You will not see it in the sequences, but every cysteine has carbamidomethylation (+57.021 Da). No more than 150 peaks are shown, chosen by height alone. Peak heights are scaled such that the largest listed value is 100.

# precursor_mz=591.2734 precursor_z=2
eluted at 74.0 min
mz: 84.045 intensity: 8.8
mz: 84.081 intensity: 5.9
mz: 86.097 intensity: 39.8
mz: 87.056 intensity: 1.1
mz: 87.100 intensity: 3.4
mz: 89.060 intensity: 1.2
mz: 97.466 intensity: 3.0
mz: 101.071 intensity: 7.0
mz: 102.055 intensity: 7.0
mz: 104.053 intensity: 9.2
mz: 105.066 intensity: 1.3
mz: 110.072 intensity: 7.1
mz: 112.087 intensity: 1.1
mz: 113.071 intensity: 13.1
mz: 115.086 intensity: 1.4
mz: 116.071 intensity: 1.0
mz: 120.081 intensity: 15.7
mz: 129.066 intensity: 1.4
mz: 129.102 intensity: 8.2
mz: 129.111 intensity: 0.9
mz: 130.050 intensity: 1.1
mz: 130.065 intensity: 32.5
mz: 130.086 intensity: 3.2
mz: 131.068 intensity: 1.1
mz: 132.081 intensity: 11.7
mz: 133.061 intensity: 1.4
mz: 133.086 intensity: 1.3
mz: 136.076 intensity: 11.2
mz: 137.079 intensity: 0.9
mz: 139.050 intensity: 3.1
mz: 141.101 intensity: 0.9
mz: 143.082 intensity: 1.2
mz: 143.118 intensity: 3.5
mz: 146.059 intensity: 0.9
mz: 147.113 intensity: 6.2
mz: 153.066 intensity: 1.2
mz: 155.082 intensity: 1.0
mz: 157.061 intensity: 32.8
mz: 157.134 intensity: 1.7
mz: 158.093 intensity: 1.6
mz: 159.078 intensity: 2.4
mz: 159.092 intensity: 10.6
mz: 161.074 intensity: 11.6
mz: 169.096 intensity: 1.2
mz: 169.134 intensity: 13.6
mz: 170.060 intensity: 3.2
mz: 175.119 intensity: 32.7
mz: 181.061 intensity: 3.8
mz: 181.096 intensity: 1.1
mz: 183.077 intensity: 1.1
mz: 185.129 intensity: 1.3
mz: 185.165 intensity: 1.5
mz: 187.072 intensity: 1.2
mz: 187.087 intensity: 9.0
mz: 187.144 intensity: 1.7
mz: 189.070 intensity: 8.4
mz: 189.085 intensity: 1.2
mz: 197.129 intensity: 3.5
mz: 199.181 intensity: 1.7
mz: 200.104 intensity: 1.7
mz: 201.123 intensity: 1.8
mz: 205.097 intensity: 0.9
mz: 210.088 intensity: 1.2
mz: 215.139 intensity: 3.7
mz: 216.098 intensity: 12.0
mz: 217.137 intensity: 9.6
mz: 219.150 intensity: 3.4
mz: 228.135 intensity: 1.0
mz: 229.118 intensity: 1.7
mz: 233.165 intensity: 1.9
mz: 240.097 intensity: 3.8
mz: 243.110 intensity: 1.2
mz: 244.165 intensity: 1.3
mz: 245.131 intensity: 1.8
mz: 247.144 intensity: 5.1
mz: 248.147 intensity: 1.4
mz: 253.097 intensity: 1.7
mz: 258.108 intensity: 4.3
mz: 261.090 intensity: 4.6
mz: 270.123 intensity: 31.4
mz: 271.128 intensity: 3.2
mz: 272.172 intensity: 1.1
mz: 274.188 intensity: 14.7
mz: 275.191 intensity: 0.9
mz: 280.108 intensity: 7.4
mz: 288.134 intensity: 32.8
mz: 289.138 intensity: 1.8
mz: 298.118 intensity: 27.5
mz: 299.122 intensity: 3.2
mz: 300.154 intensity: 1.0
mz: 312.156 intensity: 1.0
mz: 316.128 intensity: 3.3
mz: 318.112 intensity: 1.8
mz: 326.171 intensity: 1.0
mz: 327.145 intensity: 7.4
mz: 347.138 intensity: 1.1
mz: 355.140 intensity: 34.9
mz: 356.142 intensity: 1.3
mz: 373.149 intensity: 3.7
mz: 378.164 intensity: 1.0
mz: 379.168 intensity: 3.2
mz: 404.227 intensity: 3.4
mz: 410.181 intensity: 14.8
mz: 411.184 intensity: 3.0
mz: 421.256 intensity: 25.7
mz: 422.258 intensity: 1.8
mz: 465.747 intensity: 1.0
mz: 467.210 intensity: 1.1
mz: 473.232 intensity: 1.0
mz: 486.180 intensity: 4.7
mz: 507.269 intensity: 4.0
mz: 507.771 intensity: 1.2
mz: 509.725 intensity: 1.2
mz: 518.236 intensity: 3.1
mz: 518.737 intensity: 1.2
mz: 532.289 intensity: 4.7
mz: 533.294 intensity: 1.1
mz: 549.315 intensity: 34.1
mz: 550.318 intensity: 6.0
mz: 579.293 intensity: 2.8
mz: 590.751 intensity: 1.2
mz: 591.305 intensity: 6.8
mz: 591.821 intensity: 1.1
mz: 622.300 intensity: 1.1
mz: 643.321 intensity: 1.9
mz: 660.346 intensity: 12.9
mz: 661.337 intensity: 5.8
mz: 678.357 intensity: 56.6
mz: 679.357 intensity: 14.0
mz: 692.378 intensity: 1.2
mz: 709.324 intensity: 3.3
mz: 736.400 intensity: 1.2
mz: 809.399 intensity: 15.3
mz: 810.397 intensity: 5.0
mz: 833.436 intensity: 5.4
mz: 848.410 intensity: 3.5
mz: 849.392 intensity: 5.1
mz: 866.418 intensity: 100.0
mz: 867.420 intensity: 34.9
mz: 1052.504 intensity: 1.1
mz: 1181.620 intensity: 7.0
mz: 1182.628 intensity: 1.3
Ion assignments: 175.119 (y1) | 274.188 (y2) | 421.256 (y3) | 549.315 (y4) | 678.357 (y5) | 809.399 (y6) | 866.418 (y7) | 1052.504 (y8) | 316.128 (b2) | 373.149 (b3) | 158.093 (y1-17) | 404.227 (y3-17) | 532.289 (y4-17) | 660.346 (y5-18) | 848.410 (y7-18) | 849.392 (y7-17) | 518.236 (y8-17^2) | 298.118 (b2-18) | 355.140 (b3-18) | 486.180 (b4-18) | 102.055 (a1) | 288.134 (a2) | 161.074 (internal GM-28) | 189.070 (internal GM) | 219.150 (internal FV-28) | 240.097 (internal EQ-18) | 247.144 (internal FV) | 258.108 (internal EQ) | 261.090 (internal ME) | 318.112 (internal GME) | 84.045 (E-18 immonium) | 101.071 (Q immonium) | 104.053 (M immonium) | 112.087 (R-17 immonium) | 120.081 (F immonium) | 159.092 (W immonium) | 248.147 (internal FV+i) | 275.191 (y2+i) | 289.138 (a2+i) | 299.122 (b2-18+i) | 356.142 (b3-18+i) | 422.258 (y3+i) | 518.737 (y8-17^2+i) | 533.294 (y4-17+i) | 550.318 (y4+i) | 679.357 (y5+i) | 810.397 (y6+i) | 867.420 (y7+i)
Sequences that fit:
1. EWGMEQFVR | 0.99
Modifications: none | Calculated mass: 1180.5335 Da | Explained intensity: 59% | Cleavages seen: 8 of 8 | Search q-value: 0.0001 | Precursor neutral mass: 1180.532 Da

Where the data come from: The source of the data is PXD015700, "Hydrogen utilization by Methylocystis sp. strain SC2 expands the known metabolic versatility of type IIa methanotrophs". Sample: Methylocystis hydrogenophila. Experimental condition: strain: SC2; material: cells. The sample was digested using trypsin. Instrument | Q Exactive.